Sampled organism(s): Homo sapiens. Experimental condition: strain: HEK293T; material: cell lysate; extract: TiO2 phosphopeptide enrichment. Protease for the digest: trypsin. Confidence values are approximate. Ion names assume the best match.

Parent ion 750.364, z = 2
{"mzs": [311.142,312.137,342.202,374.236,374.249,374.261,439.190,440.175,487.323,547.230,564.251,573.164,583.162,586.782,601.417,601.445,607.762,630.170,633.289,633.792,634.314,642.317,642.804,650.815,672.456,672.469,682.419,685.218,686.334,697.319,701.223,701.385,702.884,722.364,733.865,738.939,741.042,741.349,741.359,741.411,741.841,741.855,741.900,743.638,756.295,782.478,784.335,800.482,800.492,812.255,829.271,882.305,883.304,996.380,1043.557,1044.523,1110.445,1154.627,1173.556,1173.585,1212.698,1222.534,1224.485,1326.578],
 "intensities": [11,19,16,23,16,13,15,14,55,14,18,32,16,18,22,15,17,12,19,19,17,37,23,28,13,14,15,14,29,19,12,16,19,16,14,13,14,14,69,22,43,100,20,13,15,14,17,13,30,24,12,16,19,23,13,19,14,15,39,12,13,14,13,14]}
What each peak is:
m/z 374.236: y3 +NIK
m/z 487.323: y4 +L
m/z 800.492: y7 +EAL
m/z 586.782: y9²⁺ +EY[Phospho]
m/z 650.815: y10²⁺ +Q
m/z 686.334: y11²⁺ +A
m/z 829.271: b6
m/z 782.478: y7-H2O
m/z 439.190: b4-H2O
m/z 440.175: b4-NH3
m/z 812.255: b6-NH3
m/z 882.305: b7-H2O
m/z 883.304: b7-NH3
m/z 996.380: b8-NH3
m/z 1222.534: b10-H2O
m/z 701.385: precursor-H3PO4²⁺
m/z 741.359: precursor-H2O²⁺
m/z 741.841: precursor-NH3²⁺
m/z 741.855: precursor-H2O²⁺ 13C
Leading candidate: QAQEY[Phospho]EALLNIK
P(correct): 0.99
Modifications: phosphorylation on Y5 | Bond coverage: 7 of 11 | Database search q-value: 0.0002 | Precursor neutral mass: 1498.713 Da